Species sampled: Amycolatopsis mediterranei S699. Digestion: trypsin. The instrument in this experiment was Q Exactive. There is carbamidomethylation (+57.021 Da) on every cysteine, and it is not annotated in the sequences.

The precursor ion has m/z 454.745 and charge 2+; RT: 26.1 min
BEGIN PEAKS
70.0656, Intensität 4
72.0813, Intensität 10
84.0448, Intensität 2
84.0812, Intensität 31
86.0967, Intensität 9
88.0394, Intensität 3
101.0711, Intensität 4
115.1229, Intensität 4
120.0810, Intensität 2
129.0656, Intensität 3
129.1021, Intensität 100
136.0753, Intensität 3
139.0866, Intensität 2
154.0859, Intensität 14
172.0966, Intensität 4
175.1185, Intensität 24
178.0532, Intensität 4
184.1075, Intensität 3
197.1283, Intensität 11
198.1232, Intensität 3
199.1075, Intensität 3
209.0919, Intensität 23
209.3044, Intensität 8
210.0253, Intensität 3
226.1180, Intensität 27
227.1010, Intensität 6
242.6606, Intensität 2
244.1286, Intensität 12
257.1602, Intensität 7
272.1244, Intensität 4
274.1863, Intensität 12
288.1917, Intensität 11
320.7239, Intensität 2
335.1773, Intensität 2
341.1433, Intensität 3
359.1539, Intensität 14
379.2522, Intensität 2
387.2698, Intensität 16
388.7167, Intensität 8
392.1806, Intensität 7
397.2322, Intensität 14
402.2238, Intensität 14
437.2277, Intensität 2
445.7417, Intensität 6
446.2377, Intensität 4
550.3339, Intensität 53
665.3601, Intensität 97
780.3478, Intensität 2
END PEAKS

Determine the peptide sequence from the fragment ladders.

The precursor ion at m/z 454.745 carries charge 2+, so its neutral mass is 907.475 Da.

Series: y; read from: C-terminus; start: water plus a proton (19.018):
y1 175.1185: +156.1007 = R
y2 274.1863: +99.0678 = V
y3 387.2698: +113.0835 = L/I
y4 550.3339: +163.0641 = Y
y5 665.3601: +115.0262 = D
Beyond the last y ion, up to the whole peptide (MH+): 243.12 = a gap that could be D + K, or R + S

The b ladder begins at 1.007 (a proton) and is read from the N-terminus:
b2 244.1286: +243.1213 = a gap that could be D + K, or R + S
b3 359.1539: +115.0253 = D

So far the sequence reads <243.1213>DYLVR, with masses in place of the unread parts. L = Leu or Ile.

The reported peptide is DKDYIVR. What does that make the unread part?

243.1213 = DK (calculated 243.122)
Calculated mass 907.476 Da; observed 907.475 Da.

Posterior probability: 0.99
Assigned peaks: 175.1185 [y1], 274.1863 [y2], 387.2698 [y3], 550.3339 [y4], 665.3601 [y5], 397.2322 [y6++], 244.1286 [b2], 359.1539 [b3], 257.1602 [y2-NH3], 388.7167 [y6-NH3++], 226.1180 [b2-H2O], 227.1010 [b2-NH3], 341.1433 [b3-H2O], 88.0394 [a1], 445.7417 [precursor-H2O++], 392.1806 [int. DYI], 72.0813 [immonium V], 84.0812 [immonium K-NH3], 86.0967 [immonium L/I], 136.0753 [immonium Y]